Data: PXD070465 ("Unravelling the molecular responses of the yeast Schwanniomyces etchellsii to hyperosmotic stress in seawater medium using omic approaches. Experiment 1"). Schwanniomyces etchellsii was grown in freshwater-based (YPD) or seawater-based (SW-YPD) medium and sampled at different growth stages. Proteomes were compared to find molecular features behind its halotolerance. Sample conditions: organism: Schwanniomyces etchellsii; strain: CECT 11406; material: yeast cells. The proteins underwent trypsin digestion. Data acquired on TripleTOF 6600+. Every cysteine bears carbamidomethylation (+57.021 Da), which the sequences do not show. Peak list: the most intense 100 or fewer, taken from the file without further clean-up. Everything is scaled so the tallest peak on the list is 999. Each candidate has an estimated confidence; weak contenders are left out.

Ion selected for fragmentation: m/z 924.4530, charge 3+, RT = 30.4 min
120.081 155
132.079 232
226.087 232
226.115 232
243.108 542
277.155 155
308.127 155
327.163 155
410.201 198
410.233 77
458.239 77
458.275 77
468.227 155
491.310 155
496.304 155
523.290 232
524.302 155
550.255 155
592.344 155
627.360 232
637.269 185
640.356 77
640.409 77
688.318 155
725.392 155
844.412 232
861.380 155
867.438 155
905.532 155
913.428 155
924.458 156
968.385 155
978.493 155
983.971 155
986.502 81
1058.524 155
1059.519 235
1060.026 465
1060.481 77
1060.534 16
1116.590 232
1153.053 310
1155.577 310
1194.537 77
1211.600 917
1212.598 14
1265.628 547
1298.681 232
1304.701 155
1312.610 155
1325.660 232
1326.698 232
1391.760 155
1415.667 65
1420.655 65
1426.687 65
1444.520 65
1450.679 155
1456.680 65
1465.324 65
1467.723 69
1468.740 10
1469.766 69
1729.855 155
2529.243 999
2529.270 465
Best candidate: NQPQWFQLYVNEDRDISYNTIK
Confidence: 0.90
Other candidates: nothing close
Formula: C125H183N33O39 | Theoretical neutral mass: 2770.3351 Da | Explained intensity: 30% | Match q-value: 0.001
Peak labels:
2529.24 → y20
243.11 → b2
1060.03 → y17 2+ isotope
1059.52 → y17 2+
226.09 → b2-NH3
637.27 → b5-NH3
924.46 → prec 3+
120.08 → immonium F
468.23 → b4
725.39 → y6
1058.52 → b17-H2O 2+
1450.68 → y12-NH3
1729.86 → y14
1467.72 → y12
1060.53 → y17 2+ 2nd isotope